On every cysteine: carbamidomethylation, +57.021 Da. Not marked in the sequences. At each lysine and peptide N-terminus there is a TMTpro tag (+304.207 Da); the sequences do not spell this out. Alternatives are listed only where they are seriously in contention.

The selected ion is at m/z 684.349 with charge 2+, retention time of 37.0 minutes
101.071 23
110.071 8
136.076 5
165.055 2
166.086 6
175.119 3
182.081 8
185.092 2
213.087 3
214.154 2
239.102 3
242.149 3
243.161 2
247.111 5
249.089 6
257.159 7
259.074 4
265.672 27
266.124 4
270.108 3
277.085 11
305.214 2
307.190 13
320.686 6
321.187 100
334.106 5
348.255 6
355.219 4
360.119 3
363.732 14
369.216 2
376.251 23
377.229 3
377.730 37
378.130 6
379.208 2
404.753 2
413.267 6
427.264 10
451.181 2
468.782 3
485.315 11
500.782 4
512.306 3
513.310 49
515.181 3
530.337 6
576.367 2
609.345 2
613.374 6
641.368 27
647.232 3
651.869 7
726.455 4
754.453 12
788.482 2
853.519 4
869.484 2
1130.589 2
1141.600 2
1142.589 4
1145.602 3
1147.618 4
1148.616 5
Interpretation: AHQLVM[+15.9949]EGY
P(correct): 0.99
Runners-up: none in contention
Elemental formula: C54[13C]7H95N13[15N]2O18S; Monoisotopic mass: 1366.6876 Da; Matched intensity: 46%; Cleavage: one end was not made by the enzyme; Stretches of unproven order: none
Peak labels:
101.071 23 imm. Q
110.071 8 imm. H
136.076 5 imm. Y
165.055 2 unassigned
166.086 6 unassigned
175.119 3 unassigned
182.081 8 y1
185.092 2 unassigned
213.087 3 unassigned
214.154 2 unassigned
239.102 3 y2
242.149 3 unassigned
243.161 2 unassigned
247.111 5 unassigned
249.089 6 unassigned
257.159 7 unassigned
259.074 4 unassigned
265.672 27 unassigned
266.124 4 unassigned
270.108 3 unassigned
277.085 11 unassigned
305.214 2 tag ion
307.190 13 unassigned
320.686 6 unassigned
321.187 100 unassigned
334.106 5 internal M[+15.9949]EG
348.255 6 a1
355.219 4 unassigned
360.119 3 unassigned
363.732 14 unassigned
369.216 2 b4-NH3^2+
376.251 23 b1
377.229 3 unassigned
377.730 37 b4^2+
378.130 6 unassigned
379.208 2 internal HQL
404.753 2 unassigned
413.267 6 unassigned
427.264 10 b5^2+
451.181 2 y4-CH4SO
468.782 3 unassigned
485.315 11 a2
500.782 4 b6^2+
512.306 3 unassigned
513.310 49 b2
515.181 3 y4
530.337 6 unassigned
576.367 2 unassigned
609.345 2 unassigned
613.374 6 a3
641.368 27 b3
647.232 3 unassigned
651.869 7 unassigned
726.455 4 a4
754.453 12 b4
788.482 2 unassigned
853.519 4 b5
869.484 2 unassigned
1130.589 2 unassigned
1141.600 2 unassigned
1142.589 4 unassigned
1145.602 3 unassigned
1147.618 4 unassigned
1148.616 5 unassigned

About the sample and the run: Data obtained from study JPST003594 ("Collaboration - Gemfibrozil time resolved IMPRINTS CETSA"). The sample under study is from Homo sapiens. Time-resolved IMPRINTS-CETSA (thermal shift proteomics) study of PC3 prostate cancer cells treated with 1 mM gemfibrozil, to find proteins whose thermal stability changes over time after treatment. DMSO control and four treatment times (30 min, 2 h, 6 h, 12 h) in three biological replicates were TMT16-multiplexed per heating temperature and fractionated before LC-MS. Experimental condition: strain: PC3; fraction: 7. Proteins were subjected to digestion with trypsin. Mass spectrometer: Q Exactive. Fragmentation method: HCD.